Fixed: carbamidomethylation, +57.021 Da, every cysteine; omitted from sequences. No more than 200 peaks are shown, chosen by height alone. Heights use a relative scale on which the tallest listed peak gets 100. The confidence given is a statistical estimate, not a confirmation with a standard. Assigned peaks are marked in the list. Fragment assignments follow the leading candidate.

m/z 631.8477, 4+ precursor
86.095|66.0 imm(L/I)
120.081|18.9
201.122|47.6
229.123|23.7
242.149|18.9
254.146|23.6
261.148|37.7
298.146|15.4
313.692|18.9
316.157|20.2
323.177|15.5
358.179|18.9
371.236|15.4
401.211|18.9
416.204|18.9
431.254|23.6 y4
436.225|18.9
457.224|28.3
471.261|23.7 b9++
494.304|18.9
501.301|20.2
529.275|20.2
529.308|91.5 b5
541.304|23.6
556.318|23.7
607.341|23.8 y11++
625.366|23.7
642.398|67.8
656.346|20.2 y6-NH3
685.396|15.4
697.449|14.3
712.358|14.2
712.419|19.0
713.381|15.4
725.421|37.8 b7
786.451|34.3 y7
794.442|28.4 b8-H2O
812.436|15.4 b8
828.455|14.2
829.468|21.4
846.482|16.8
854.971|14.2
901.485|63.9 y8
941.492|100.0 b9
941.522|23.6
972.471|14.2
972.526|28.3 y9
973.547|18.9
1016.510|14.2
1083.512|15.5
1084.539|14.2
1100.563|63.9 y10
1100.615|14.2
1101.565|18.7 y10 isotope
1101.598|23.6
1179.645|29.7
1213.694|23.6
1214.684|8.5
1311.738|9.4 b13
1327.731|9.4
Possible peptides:
  KASELPVSEVASILQADLQNGLNK (90%)
PTMs: none
Precursor error: +2.9 ppm
Intensity explained: 42%
Bonds covered: 10 of 23
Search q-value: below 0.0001
Observed mass: 2523.362 Da

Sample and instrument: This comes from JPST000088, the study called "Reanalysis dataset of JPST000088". This sample is of Homo sapiens origin. Raw data were re-searched with three search engines and a combined score under target-decoy FDR control. Runs are repeated analyses of the same fibroblast line, with no experimental groups. Protease used: trypsin. Note that the instrument was TripleTOF 5600.